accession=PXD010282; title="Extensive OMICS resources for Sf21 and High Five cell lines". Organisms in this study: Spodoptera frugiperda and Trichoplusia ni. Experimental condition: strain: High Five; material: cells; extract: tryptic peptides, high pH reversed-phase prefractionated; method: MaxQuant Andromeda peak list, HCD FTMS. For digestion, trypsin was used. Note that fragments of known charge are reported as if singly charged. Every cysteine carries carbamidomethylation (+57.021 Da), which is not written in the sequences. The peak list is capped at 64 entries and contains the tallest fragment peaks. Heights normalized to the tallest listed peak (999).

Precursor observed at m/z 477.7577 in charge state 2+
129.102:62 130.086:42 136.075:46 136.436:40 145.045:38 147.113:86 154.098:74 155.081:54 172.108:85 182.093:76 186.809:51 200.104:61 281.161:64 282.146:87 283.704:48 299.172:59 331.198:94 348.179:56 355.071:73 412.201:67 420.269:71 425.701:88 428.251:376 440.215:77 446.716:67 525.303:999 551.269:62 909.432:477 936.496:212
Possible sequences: {"QAVMPPPSK": "secure, 99%"}
Chemical formula: C42H71N11O12S; Theoretical neutral mass: 953.5004 Da; Precursor mass error: +0.4 ppm; Explained intensity: 58%; Cleavages seen: 6 of 8; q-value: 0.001; Protein match: MICOS complex subunit (LOC113492951, A0A7E5VE27); Residues: 229-237; Taxon: Trichoplusia ni; Measured neutral mass: 953.501 Da; Residues the ladder does not order: Q1-A2, P7-S8
Matched peaks:
y1-H2O: 129.102
y1-NH3: 130.086
y1: 147.113
a2: 172.108
b2-H2O: 182.093
b2: 200.104
b3-H2O: 281.161
b3-NH3: 282.146
b3: 299.172
y3: 331.198
b4-H2O: 412.201
y4: 428.251
y5: 525.303